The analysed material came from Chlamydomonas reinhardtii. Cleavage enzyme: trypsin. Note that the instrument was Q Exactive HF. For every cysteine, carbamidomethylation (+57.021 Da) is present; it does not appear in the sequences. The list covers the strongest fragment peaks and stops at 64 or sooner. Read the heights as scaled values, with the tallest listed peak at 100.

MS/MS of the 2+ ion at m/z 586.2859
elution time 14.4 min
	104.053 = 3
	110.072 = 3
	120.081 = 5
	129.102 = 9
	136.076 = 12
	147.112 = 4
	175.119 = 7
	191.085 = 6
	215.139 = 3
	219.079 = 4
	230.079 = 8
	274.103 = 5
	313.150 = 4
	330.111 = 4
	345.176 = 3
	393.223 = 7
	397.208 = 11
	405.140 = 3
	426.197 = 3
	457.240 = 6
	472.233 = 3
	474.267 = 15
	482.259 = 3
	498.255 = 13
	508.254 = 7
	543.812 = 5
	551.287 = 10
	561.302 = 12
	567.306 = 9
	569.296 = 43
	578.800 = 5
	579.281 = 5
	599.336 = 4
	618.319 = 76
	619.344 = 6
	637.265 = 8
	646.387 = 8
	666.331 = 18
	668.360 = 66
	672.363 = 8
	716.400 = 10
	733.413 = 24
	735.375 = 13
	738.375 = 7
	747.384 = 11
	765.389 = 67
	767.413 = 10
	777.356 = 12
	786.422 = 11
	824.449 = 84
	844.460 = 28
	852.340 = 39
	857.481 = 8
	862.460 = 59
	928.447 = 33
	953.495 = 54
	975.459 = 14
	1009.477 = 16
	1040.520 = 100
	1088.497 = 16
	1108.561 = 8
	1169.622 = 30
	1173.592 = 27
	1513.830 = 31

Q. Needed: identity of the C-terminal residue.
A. It is lysine (K).

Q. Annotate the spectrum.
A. 147.112 y1+; 397.208 y3+; 498.255 y4+; 569.296 y5+; 668.360 y6+; 824.449 y8+; 953.495 y9+; 1040.520 y10+; 219.079 b2+; 405.140 b4+; 129.102 y1-H2O+; 551.287 y5-H2O+; 330.111 b3-H2O+; 191.085 a2+; 274.103 int SEG; 104.053 imm(M); 136.076 imm(Y)

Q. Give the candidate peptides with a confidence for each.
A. MSEGVVATSYK - 0.99

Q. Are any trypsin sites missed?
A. Zero.

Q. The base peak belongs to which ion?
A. At m/z 1040.520: y10+, corresponding to the last 10 residues (SEGVVATSYK), charge 1+.

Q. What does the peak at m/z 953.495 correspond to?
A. That's y9+ at m/z 953.495, in other words the last 9 residues (EGVVATSYK), charge 1+.

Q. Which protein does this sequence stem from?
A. H/ACA ribonucleoprotein complex subunit (CHLRE_13g567850v5, A0A2K3CZF8), residues 110 to 120.